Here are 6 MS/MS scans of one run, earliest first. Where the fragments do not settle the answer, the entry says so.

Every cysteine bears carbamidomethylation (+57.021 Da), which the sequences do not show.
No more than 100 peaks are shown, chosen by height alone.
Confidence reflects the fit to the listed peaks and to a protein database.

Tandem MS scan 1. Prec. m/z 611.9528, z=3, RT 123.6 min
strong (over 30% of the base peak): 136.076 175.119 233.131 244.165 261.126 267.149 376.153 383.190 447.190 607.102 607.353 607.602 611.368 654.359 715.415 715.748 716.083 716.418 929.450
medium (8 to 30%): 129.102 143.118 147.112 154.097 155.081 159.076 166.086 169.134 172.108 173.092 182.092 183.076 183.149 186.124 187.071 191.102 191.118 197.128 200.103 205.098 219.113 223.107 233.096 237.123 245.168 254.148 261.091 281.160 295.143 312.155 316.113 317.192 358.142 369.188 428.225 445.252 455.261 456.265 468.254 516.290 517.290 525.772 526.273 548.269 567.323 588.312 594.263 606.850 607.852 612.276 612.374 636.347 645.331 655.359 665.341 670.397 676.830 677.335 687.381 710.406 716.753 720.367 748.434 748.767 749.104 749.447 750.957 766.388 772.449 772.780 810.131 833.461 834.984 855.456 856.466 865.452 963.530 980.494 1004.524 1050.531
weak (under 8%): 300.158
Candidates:
1. RPDVVSPGGNAFGEEMTA [90%]
Share of listed intensity explained: 9%; Cleavages seen: 7 of 17; Cleavage: one end was not made by the enzyme
Annotated peaks: {"173.092": "y2-H2O", "191.102": "y2", "369.188": "b3", "468.254": "b4", "525.772": "b11^2", "526.273": "b11^2 isotope", "567.323": "b5", "636.347": "b6-H2O", "654.359": "b6", "655.359": "b6 isotope", "865.452": "b9", "1050.531": "b11"}

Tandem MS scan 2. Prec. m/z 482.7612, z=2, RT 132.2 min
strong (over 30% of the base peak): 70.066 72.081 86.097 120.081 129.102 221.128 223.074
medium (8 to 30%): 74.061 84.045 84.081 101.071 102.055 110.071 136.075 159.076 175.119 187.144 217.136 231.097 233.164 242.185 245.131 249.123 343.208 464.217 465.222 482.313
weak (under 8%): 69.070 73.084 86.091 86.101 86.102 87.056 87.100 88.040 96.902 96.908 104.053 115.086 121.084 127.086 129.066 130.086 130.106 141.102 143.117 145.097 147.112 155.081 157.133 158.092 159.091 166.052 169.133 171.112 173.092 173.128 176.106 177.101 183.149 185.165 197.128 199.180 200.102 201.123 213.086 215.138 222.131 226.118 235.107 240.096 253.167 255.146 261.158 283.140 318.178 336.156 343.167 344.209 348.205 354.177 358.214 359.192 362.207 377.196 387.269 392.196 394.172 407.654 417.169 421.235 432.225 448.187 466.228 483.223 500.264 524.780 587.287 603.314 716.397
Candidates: unknown

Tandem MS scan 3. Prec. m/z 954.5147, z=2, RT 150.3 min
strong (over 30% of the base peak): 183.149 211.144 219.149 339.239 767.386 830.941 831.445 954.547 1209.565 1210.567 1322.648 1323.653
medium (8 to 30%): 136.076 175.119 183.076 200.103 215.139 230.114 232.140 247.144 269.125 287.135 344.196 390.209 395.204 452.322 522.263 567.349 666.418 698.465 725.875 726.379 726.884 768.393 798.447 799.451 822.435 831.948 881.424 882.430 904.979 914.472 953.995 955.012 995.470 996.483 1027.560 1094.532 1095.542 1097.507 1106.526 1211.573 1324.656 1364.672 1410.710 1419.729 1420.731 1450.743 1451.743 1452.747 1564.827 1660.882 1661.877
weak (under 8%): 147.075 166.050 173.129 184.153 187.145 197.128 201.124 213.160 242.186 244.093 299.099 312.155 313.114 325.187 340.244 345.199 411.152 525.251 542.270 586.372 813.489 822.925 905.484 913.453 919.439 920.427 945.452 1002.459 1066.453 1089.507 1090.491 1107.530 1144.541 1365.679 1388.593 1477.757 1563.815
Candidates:
1. VFPIKLDVNNPQFYGR with an M+1 precursor [99%]
Share of listed intensity explained: 64%; Cleavages seen: 13 of 15
Annotated peaks: {"136.076": "immonium Y", "175.119": "y1", "183.149": "int. PI-CO", "184.153": "int. PI-CO isotope", "211.144": "int. PI", "219.149": "a2", "232.140": "y2", "242.186": "int. IK", "247.144": "b2", "339.239": "int. PIK", "340.244": "int. PIK isotope", "344.196": "b3", "345.199": "b3 isotope", "395.204": "y3", "452.322": "int. PIKL", "525.251": "y4-NH3", "542.270": "y4", "567.349": "int. PIKLD", "666.418": "int. PIKLDV", "698.465": "b6", "725.875": "y12^2", "726.379": "y12^2 isotope", "726.884": "y12^2 2nd isotope", "767.386": "y6", "768.393": "y6 isotope", "813.489": "b7", "822.435": "y14-NH3^2", "830.941": "y14^2", "831.445": "y14^2 isotope", "831.948": "y14^2 2nd isotope", "881.424": "y7", "882.430": "y7 isotope", "995.470": "y8", "1094.532": "y9", "1095.542": "y9 isotope", "1209.565": "y10", "1210.567": "y10 isotope", "1211.573": "y10 2nd isotope", "1322.648": "y11", "1323.653": "y11 isotope", "1324.656": "y11 2nd isotope", "1450.743": "y12", "1451.743": "y12 isotope", "1452.747": "y12 2nd isotope", "1563.815": "y13", "1564.827": "y13 isotope", "1660.882": "y14", "1661.877": "y14 isotope"}

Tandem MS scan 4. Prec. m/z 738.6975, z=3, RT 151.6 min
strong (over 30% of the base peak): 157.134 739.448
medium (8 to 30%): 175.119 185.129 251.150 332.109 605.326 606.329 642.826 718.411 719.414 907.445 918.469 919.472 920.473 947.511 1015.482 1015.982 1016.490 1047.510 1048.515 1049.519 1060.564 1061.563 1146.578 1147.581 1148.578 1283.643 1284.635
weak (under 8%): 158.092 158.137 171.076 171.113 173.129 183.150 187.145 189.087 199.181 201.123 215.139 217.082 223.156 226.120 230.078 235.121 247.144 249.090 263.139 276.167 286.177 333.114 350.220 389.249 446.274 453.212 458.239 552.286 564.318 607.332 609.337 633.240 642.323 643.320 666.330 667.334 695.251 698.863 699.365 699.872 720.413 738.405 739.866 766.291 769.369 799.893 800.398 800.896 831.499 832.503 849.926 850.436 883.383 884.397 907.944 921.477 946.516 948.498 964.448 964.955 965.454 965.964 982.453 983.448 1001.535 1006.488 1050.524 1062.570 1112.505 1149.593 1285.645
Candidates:
1. ALTDDVSDIHVEPQEEFLR with an M+1 precursor [99%]
Share of listed intensity explained: 43%; Cleavages seen: 10 of 18
Annotated peaks: {"157.134": "a2", "158.092": "y1-NH3", "158.137": "a2 isotope", "175.119": "y1", "185.129": "b2", "286.177": "b3", "332.109": "int. TDD", "333.114": "int. TDD isotope", "350.220": "int. IHV", "453.212": "int. SDIH", "564.318": "y4", "642.323": "y10^2", "642.826": "y10^2 isotope", "698.863": "y11^2", "699.365": "y11^2 isotope", "699.872": "y11^2 2nd isotope", "799.893": "y13^2", "800.398": "y13^2 isotope", "800.896": "y13^2 2nd isotope", "918.469": "y7", "919.472": "y7 isotope", "920.473": "y7 2nd isotope", "921.477": "y7 3rd isotope", "964.448": "y16^2", "964.955": "y16^2 isotope", "965.454": "y16^2 2nd isotope", "965.964": "y16^2 3rd isotope", "1047.510": "y8", "1048.515": "y8 isotope", "1049.519": "y8 2nd isotope", "1050.524": "y8 3rd isotope", "1146.578": "y9", "1147.581": "y9 isotope", "1148.578": "y9 2nd isotope", "1283.643": "y10", "1284.635": "y10 isotope", "1285.645": "y10 2nd isotope"}

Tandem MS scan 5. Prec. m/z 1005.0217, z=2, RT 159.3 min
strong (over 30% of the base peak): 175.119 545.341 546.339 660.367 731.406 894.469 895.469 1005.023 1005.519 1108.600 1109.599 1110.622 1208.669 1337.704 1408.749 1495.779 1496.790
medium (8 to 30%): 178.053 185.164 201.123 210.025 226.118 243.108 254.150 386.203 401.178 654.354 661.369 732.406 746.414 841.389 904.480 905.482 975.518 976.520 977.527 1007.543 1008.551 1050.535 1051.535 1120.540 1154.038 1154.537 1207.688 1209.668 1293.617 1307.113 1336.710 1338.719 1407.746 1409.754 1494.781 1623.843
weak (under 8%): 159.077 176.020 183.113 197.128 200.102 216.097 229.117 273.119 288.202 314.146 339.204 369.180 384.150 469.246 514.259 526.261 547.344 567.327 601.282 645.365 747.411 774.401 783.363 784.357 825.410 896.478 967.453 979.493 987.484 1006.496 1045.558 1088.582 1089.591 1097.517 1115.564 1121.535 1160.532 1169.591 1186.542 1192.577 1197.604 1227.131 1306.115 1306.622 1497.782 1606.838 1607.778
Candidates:
1. ISANQSAEVTIYAN(+0.98)GTVIR with an M+1 precursor [65%]
2. none of these [35%]
Annotated peaks: {"175.119": "y1", "183.113": "b2-H2O", "201.123": "b2", "254.150": "b3-H2O", "273.119": "int. SAN", "288.202": "y2", "314.146": "int. ANQ", "369.180": "b4-NH3", "386.203": "b4", "401.178": "int. SANQ", "514.259": "b5", "545.341": "y5", "660.367": "y6", "661.369": "y6 isotope", "731.406": "y7", "732.406": "y7 isotope", "783.363": "b8-H2O", "894.469": "y8", "895.469": "y17-H2O^2", "1007.543": "y9", "1008.551": "y9 isotope", "1108.600": "y10", "1109.599": "y10 isotope", "1336.710": "y12", "1337.704": "y12 isotope", "1338.719": "y12 2nd isotope", "1407.746": "y13", "1408.749": "y13 isotope", "1409.754": "y13 2nd isotope", "1494.781": "y14", "1495.779": "y14 isotope", "1496.790": "y14 2nd isotope", "1497.782": "y14 3rd isotope"}

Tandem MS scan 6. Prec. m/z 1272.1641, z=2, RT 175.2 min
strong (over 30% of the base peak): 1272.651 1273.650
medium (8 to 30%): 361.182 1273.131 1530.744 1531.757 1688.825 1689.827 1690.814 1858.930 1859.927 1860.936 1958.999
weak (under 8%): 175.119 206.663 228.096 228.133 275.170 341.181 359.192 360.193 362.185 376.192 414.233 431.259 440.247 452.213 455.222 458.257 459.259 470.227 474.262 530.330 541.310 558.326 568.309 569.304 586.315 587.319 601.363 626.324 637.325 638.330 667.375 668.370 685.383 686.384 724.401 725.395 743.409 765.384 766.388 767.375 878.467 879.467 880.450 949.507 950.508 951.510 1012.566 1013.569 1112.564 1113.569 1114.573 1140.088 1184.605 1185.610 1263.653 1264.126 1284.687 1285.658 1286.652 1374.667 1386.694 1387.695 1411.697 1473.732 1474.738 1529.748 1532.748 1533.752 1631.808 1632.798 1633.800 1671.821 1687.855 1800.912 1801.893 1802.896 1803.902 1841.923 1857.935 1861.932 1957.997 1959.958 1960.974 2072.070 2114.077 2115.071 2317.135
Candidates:
1. VQSGTIVGLGTGSTTAYAIQYIGER with an M+1 precursor [98%]
Share of listed intensity explained: 33%; Cleavages seen: 13 of 24
Annotated peaks: {"175.119": "y1", "228.133": "b2", "359.192": "int. SGTI", "360.193": "int. SGTI isotope", "361.182": "y3", "362.185": "y3 isotope", "455.222": "b5-H2O", "474.262": "y4", "568.309": "b6-H2O", "586.315": "b6", "587.319": "b6 isotope", "637.325": "y5", "638.330": "y5 isotope", "667.375": "b7-H2O", "685.383": "b7", "686.384": "b7 isotope", "724.401": "b8-H2O", "765.384": "y6", "766.388": "y6 isotope", "878.467": "y7", "879.467": "y7 isotope", "949.507": "y8", "950.508": "y8 isotope", "951.510": "y8 2nd isotope", "1013.569": "b11", "1112.564": "y9", "1113.569": "y9 isotope", "1114.573": "y9 2nd isotope", "1529.748": "y14", "1530.744": "y14 isotope", "1531.757": "y14 2nd isotope", "1532.748": "y14 3rd isotope", "1800.912": "y17", "1857.935": "y18", "1858.930": "y18 isotope", "1859.927": "y18 2nd isotope", "1860.936": "y18 3rd isotope"}

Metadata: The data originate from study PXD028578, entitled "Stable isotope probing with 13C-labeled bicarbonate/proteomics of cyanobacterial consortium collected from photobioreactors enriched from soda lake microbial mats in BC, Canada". Stable isotope probing with 13C-bicarbonate combined with metaproteomics was used to follow carbon transfer from the cyanobacterium Candidatus Phormidium alkaliphilum to heterotrophic members of an alkaliphilic soda-lake consortium. Cultures from a stirred photobioreactor received 2% 13C bicarbonate under a 16:8 h light:dark cycle. Samples were taken initially and at the end of each day and night over two days. Sample conditions: organism: cyanobacterial consortium (Candidatus Phormidium alkaliphilum with heterotrophic bacteria); material: cell pellet; treatment: 13C-bicarbonate (2% 13C); setting: stirred photobioreactor, 16:8 h light:dark. Proteolysis was carried out with trypsin. The fragmentation method was HCD, and the measurements were made on Q Exactive.